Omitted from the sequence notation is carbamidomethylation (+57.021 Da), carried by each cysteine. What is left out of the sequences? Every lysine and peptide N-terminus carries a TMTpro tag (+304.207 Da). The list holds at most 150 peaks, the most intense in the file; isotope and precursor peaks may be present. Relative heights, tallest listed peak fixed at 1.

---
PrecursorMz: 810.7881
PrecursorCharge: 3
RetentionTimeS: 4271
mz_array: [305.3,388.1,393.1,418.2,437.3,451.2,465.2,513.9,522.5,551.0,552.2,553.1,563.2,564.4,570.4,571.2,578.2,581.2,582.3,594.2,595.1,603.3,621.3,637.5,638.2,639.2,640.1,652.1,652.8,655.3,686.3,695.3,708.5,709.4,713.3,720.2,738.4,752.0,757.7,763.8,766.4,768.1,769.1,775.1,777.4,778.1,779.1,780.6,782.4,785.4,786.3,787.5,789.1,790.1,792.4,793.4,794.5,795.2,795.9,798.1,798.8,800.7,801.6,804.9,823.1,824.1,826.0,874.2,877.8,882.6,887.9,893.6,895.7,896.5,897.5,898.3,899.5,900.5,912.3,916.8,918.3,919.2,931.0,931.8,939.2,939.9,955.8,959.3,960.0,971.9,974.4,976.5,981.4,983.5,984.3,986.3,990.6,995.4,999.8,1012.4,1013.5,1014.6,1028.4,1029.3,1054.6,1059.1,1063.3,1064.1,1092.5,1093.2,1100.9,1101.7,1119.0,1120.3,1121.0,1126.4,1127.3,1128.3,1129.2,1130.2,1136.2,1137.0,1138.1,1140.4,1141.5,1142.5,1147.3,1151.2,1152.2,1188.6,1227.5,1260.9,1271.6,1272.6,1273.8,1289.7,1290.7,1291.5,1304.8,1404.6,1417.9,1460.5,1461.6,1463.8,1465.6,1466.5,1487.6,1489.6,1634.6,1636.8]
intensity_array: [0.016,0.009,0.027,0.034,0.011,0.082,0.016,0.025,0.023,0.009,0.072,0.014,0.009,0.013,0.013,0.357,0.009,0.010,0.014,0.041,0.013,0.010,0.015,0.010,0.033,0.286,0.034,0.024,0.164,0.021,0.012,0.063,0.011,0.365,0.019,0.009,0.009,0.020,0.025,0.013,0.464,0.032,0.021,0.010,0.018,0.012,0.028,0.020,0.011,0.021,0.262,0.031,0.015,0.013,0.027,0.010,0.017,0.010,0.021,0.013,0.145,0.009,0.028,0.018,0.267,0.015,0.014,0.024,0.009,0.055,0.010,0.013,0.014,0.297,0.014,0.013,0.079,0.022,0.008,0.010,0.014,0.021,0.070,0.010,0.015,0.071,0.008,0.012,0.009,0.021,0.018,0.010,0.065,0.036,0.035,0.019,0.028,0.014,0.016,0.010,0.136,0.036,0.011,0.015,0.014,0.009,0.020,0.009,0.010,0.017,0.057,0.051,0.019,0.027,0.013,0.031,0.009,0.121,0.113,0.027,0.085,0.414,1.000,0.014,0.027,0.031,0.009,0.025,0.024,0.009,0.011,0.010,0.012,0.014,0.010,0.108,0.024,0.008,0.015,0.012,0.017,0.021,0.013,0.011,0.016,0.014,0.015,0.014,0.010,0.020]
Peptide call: CEKDYINLFSTK
Conf.: 0.99
Other candidates: nothing close
Chemical formula: C91[13C]21H179N19[15N]6O31S
Calculated mass: 2429.3446 Da
Mass error: -0.9 ppm
Intensity explained: 47%
Bonds covered: 10 of 11
Species: Homo sapiens
Order taken from the database: K3-D4
Assigned peaks: 451.2 = y1, 552.2 = y2, 553.1 = y2 M+1, 571.2 = b4^2, 594.2 = b2, 595.1 = b2 M+1, 639.2 = y3, 640.1 = y3 M+1, 652.8 = b5^2, 709.4 = b6^2, 766.4 = b7^2, 786.3 = y4, 823.1 = b8^2, 896.5 = b9^2, 899.5 = y5, 900.5 = y5 M+1, 931.0 = b10-H2O^2, 939.9 = b10^2, 981.4 = b11-H2O^2, 983.5 = y11^2, 990.6 = b11^2, 1013.5 = y6, 1014.6 = y6 M+1, 1141.5 = b4, 1289.7 = y8, 1290.7 = y8 M+1

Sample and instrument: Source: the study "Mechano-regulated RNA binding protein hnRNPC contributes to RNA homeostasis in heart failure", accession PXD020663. The sample originates from Homo sapiens. FASP tryptic digestion, TMTpro 16-plex or TMT 10-plex labelling, basic reversed-phase prefractionation into 10 concatenated fractions, nanoLC on C18 Orbitrap Fusion Lumos, data-dependent SPS-MS3 reporter quantitation. The proteins had been digested by trypsin. Peptides were fragmented with CID and the spectra were recorded on Orbitrap Fusion Lumos. Low-resolution MS/MS; allow 0.5 m/z on fragment masses.